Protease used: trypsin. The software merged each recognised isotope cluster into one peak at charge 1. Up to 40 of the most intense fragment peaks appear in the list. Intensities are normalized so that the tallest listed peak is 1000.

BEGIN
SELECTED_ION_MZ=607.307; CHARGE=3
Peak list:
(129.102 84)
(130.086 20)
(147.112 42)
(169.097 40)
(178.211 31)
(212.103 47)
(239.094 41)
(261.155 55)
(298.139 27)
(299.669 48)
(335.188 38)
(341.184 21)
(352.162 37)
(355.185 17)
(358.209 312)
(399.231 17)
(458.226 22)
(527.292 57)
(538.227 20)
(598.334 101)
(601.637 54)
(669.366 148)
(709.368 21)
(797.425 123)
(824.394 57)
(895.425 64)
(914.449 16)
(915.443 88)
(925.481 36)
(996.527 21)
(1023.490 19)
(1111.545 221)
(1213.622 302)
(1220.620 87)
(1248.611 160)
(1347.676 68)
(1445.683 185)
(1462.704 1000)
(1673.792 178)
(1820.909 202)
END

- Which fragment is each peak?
  147.112 = y1 +K, 261.155 = y2 +N, 358.209 = y3 +P, 709.368 = y6 +HVD, 355.185 = y6++, 824.394 = y7 +D, 895.425 = y8 +A, 1023.490 = y9 +Q, 399.231 = b3 +RLE, 527.292 = b4 +Q, 598.334 = b5 +A, 299.669 = b5++, 669.366 = b6 +A, 335.188 = b6++, 797.425 = b7 +Q, 925.481 = b8 +Q, 996.527 = b9 +A, 1111.545 = b10 +D, 1248.611 = b11 +H, 1347.676 = b12 +V, 1462.704 = b13 +D, 1673.792 = b15 +PN, 129.102 = y1-H2O, 130.086 = y1-NH3, 341.184 = y3-NH3, 1445.683 = b13-NH3, 1220.620 = a11, 601.637 = parent-NH3+++, 212.103 = PN internal, 352.162 = DHV internal

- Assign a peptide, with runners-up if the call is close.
  RLEQAAQQADHVDPNK (prob. 0.99)

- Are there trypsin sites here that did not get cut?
  Number missed: 1, directly after R1.

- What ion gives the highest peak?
  That peak, m/z 1462.704, is b13: the first 13 residues (RLEQAAQQADHVD), charge 1+.

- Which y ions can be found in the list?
  y1, y2, y3, y6, y7, y8 and y9.

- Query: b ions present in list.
  b3, b4, b5, b6, b7, b8, b9, b10, b11, b12, b13 and b15.